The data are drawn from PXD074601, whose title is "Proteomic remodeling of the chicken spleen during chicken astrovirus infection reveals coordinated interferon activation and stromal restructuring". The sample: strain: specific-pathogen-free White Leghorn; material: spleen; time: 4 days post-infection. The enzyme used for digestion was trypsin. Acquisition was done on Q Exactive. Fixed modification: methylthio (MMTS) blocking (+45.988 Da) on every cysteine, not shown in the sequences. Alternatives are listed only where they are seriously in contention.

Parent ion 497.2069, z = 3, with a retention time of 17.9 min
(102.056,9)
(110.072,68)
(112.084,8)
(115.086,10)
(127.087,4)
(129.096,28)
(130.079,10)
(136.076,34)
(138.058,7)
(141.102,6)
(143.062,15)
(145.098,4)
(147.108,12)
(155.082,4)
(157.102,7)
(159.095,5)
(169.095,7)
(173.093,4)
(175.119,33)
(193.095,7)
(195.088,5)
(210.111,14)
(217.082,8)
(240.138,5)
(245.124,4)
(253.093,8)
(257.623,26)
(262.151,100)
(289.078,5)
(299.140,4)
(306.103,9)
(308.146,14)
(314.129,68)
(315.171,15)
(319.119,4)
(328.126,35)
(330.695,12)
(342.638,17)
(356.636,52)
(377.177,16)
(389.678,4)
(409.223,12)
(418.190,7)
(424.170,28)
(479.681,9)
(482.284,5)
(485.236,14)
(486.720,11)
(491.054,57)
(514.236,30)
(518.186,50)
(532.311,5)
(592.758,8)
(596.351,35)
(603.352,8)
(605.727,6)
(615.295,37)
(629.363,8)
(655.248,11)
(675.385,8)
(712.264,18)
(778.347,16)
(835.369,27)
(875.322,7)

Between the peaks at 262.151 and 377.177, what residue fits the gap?
Gap of 115.026 observed, consistent with residue mass 115.027 for aspartate (D).

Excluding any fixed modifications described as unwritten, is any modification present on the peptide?
No, none to report.

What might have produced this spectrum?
{"CRPDHGYTHDSR": "high"}

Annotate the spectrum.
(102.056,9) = unknown
(110.072,68) = imm(H)
(112.084,8) = unknown
(115.086,10) = unknown
(127.087,4) = unknown
(129.096,28) = unknown
(130.079,10) = unknown
(136.076,34) = imm(Y)
(138.058,7) = unknown
(141.102,6) = unknown
(143.062,15) = unknown
(145.098,4) = unknown
(147.108,12) = unknown
(155.082,4) = unknown
(157.102,7) = unknown
(159.095,5) = unknown
(169.095,7) = unknown
(173.093,4) = unknown
(175.119,33) = y1
(193.095,7) = unknown
(195.088,5) = internal HG
(210.111,14) = unknown
(217.082,8) = unknown
(240.138,5) = unknown
(245.124,4) = y2-NH3
(253.093,8) = internal DH
(257.623,26) = y4(2+)
(262.151,100) = y2
(289.078,5) = b2-NH3
(299.140,4) = y5-H2O(2+)
(306.103,9) = b2
(308.146,14) = y5(2+)
(314.129,68) = unknown
(315.171,15) = unknown
(319.119,4) = b5-H2O(2+)
(328.126,35) = b5(2+)
(330.695,12) = unknown
(342.638,17) = unknown
(356.636,52) = b6(2+)
(377.177,16) = y3
(389.678,4) = y6(2+)
(409.223,12) = unknown
(418.190,7) = y7(2+)
(424.170,28) = unknown
(479.681,9) = b8-H2O(2+)
(482.284,5) = unknown
(485.236,14) = unknown
(486.720,11) = y8(2+)
(491.054,57) = unknown
(514.236,30) = y4
(518.186,50) = b4
(532.311,5) = unknown
(592.758,8) = y10(2+)
(596.351,35) = unknown
(603.352,8) = unknown
(605.727,6) = b10-H2O(2+)
(615.295,37) = unknown
(629.363,8) = unknown
(655.248,11) = b5
(675.385,8) = unknown
(712.264,18) = b6
(778.347,16) = y6
(835.369,27) = y7
(875.322,7) = b7

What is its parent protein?
E3 ubiquitin-protein ligase (TRIP12, A0A8V0ZV74), residues 1956 to 1967.

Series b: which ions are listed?
b2, b4, b5, b6 and b7.

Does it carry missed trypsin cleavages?
Missed sites: 0.

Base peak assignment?
The ion observed at m/z 262.151 is y2. It represents the last 2 residues (SR), charge 1+.